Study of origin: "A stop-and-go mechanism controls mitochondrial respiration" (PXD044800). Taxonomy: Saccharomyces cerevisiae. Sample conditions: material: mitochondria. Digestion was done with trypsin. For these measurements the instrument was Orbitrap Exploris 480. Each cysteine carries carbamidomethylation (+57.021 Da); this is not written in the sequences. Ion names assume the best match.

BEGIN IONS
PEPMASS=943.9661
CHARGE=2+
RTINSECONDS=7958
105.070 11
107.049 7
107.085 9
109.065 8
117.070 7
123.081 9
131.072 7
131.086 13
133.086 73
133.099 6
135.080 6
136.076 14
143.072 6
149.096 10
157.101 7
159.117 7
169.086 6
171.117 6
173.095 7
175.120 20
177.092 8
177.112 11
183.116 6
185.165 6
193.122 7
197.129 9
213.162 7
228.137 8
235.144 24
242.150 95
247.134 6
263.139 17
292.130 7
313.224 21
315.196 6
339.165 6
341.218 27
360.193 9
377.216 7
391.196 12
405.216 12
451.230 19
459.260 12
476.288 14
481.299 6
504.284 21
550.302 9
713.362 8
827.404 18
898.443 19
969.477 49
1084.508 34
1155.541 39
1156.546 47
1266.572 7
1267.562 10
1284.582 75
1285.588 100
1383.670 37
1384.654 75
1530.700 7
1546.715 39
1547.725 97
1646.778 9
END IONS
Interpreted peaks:
m/z 175.120: y1 +R
m/z 451.230: y3 +FE
m/z 550.302: y4 +V
m/z 713.362: y5 +Y
m/z 827.404: y6 +N
m/z 898.443: y7 +A
m/z 969.477: y8 +A
m/z 1084.508: y9 +D
m/z 1155.541: y10 +A
m/z 1284.582: y11 +E
m/z 1383.670: y12 +V
m/z 1546.715: y13 +Y
m/z 242.150: b3 +GAL
m/z 341.218: b4 +V
m/z 504.284: b5 +Y
m/z 1266.572: y11-H2O
m/z 1267.562: y11-NH3
m/z 313.224: a4
m/z 476.288: a5
m/z 235.144: internal VY-CO
m/z 263.139: internal VY
m/z 136.076: immonium Y
m/z 1156.546: y10 M+1
m/z 1285.588: y11 M+1
Assignment: GALVYVEADAANYVFER
Estimated confidence: 99%
Other possibilities: none close
PTMs: none
Calculated monoisotopic mass: 1885.9210 Da
Precursor mass error: -1.8 ppm
Matched intensity: 59%
Bonds covered: 13 of 16
Protein match: Single-stranded DNA-binding protein RIM1, mitochondrial (RIM1, P32445)
Protein's organism: Saccharomyces cerevisiae
Measured neutral mass: 1885.918 Da